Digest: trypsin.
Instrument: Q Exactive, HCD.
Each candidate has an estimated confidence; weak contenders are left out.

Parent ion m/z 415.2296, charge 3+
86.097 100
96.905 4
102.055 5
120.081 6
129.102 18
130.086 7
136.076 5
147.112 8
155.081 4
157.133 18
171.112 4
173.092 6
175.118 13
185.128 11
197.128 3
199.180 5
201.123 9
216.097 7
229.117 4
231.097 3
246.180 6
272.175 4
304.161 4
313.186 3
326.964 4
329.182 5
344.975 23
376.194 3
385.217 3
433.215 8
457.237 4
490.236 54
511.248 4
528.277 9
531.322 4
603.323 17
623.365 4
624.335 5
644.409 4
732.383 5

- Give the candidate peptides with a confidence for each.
  TNLQALLGGSNR
Confidence: 99%

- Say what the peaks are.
  imm(L/I) 86.097
int. AL-CO 157.133
int. LG 171.112
y1 175.118
int. AL 185.128
b2 216.097
int. LQA 313.186
b3 329.182
y3 376.194
y8-H2O 2+ 385.217
y4 433.215
b4 457.237
y5 490.236
b5-NH3 511.248
b5 528.277
y6 603.323
b6-NH3 624.335

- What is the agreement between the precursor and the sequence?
  A theoretical m/z of 415.2300 puts the error at -0.9 ppm.

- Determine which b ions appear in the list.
  b2, b3, b4 and b5.

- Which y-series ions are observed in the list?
  y1, y3, y4, y5 and y6.